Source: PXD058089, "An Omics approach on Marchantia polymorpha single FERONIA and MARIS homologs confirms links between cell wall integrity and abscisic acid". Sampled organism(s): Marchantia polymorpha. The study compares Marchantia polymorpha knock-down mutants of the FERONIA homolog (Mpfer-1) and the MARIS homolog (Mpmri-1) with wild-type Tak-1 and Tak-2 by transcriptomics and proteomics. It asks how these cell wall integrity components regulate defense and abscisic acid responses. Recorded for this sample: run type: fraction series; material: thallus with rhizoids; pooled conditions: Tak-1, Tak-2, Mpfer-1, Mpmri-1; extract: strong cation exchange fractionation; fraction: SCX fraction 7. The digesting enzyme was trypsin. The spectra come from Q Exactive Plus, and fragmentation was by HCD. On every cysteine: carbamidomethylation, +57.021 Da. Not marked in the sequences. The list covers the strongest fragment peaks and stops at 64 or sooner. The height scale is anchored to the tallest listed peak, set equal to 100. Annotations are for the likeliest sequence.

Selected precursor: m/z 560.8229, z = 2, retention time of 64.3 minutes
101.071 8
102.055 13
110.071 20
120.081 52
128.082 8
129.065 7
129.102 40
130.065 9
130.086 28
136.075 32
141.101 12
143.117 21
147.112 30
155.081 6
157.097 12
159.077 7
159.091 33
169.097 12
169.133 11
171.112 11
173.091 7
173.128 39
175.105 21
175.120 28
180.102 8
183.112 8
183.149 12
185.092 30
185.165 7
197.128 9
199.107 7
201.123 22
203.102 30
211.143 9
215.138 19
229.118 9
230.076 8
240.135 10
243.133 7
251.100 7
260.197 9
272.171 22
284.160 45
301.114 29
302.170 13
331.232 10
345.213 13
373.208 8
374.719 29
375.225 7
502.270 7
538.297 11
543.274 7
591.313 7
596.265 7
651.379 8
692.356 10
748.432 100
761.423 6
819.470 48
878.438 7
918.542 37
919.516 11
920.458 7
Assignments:
136.075: imm. Y
175.105: a_2
175.120: y_1
185.092: b_2-H2O
203.102: b_2
284.160: b_3-H2O
302.170: b_3
345.213: a_4
373.208: b_4
374.719: y_6²⁺
538.297: y_4
651.379: y_5
748.432: y_6
819.470: y_7
918.542: y_8
Candidate peptides: {"TTVAPLYLSR": "99%"}
Mods: none
Molecular formula: C51H85N13O15
Monoisotopic mass: 1119.6288 Da
Precursor error: +2.2 ppm
Cleavages seen: 6 of 9
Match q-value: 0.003
Taxon: Marchantia polymorpha
Peptide ends: one end was not made by the enzyme